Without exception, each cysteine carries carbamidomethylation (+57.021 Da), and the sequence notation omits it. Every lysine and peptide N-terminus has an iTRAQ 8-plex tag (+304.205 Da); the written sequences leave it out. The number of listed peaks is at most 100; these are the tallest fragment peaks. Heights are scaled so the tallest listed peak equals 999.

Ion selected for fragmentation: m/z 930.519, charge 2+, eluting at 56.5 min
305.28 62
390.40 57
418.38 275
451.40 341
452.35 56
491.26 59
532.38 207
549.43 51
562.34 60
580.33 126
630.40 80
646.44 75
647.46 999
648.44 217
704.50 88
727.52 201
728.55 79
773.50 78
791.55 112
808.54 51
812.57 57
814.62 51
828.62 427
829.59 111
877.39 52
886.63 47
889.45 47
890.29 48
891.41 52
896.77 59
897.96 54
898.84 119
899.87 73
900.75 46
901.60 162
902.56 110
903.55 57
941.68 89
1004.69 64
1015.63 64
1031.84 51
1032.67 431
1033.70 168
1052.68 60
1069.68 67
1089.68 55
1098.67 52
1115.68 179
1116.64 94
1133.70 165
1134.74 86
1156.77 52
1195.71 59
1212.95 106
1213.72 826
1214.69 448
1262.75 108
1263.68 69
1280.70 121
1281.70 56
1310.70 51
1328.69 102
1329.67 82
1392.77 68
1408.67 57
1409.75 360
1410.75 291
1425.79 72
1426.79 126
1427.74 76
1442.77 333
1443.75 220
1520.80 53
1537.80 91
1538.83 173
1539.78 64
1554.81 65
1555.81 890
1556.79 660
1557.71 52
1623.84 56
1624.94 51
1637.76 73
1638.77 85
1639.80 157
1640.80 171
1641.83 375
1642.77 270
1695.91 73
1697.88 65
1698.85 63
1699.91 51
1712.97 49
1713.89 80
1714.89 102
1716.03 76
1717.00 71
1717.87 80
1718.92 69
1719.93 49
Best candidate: LNDGSQITFEK
How sure: confident, 99%
Could also be: none
Mods: only the fixed ones
Formula: C68[13C]14H134N20[15N]2O26
Share of listed intensity explained: 58%
Backbone bonds with an ion: 10 of 10
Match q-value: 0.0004
Protein match: Apoptosis-inducing factor 1, mitochondrial (Aifm1, Q9JM53)
Neutral mass: 1859.023 Da
Order not fixed by the main ion series: none
Interpreted peaks: a(1) 390.40, b(1) 418.38, y(1) 451.40, y(1) 13C 452.35, b(2) 532.38, y(2)-H2O 562.34, y(2) 580.33, b(3)-NH3 630.40, b(3) 647.46, b(3) 13C 648.44, b(4) 704.50, y(3) 727.52, y(3) 13C 728.55, b(5)-H2O 773.50, b(5) 791.55, y(4) 828.62, y(4) 13C 829.59, b(6)-H2O 901.60, y(5) 941.68, a(7) 1004.69, b(7)-NH3 1015.63, b(7) 1032.67, b(7) 13C 1033.70, y(6)-NH3 1052.68, y(6) 1069.68, b(8)-H2O 1115.68, b(8) 1133.70, b(8) 13C 1134.74, y(7) 1156.77, y(8)-H2O 1195.71, y(8) 1213.72, y(8) 13C 1214.69, b(9)-H2O 1262.75, b(9) 1280.70, b(9) 13C 1281.70, y(9)-H2O 1310.70, y(9) 1328.69, y(9) 13C 1329.67, b(10)-NH3 1392.77, b(10) 1409.75, b(10) 13C 1410.75, y(10)-NH3 1425.79, y(10) 1442.77, y(10) 13C 1443.75

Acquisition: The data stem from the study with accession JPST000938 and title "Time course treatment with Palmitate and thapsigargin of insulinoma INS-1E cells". The origin of the sample is Rattus rattus. Conditions of this sample: material: INS-1E insulinoma cells; strain: INS-1E. Proteins were subjected to digestion with trypsin. The peptide ions were fragmented by CID; the mass spectrometer was LTQ Orbitrap Velos. MS2 resolution: low (0.5 m/z tolerance).